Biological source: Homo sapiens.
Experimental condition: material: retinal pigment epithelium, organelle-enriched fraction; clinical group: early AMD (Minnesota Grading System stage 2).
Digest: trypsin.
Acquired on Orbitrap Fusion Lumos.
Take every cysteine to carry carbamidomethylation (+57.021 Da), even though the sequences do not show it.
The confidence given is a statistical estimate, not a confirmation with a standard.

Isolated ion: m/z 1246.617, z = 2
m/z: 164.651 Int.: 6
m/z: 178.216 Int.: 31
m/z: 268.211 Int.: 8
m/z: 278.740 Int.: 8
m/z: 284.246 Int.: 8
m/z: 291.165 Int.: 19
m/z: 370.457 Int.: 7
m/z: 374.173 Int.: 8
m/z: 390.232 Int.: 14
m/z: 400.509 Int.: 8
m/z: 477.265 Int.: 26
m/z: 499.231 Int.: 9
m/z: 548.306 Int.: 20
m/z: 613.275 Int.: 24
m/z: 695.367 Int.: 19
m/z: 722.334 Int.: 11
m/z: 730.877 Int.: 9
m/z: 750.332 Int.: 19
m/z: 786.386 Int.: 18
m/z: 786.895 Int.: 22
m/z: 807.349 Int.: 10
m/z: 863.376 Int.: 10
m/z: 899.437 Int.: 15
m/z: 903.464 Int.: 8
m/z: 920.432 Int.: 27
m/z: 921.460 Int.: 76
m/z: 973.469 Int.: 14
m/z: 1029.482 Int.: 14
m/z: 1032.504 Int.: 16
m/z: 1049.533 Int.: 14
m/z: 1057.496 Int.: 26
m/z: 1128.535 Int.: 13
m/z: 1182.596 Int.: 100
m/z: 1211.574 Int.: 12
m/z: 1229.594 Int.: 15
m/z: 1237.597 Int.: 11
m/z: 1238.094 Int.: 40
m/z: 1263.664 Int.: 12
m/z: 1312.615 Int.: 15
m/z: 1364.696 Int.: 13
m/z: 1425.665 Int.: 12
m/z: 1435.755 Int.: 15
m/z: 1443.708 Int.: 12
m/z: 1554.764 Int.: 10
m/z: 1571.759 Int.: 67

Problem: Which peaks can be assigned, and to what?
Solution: y_3 291.165; y_4 390.232; y_5 477.265; b_4 499.231; y_6 548.306; b_5 613.275; y_7 695.367; a_6 722.334; b_6 750.332; b_14++ 786.386; y_15++ 786.895; b_7 807.349; b_16++ 899.437; y_9-H2O 903.464; b_8 920.432; y_9 921.460; y_10-NH3 1032.504; y_10 1049.533; b_9 1057.496; b_10 1128.535; b_11-H2O 1211.574; b_11 1229.594; parent-H2O++ 1237.597; parent-NH3++ 1238.094; y_12 1263.664; b_12-H2O 1312.615; y_13 1364.696; y_14 1435.755; b_13 1443.708; b_14-NH3 1554.764; b_14 1571.759

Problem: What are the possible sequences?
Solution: DVFHNHGIHATTIQPEFASVGSK - 0.99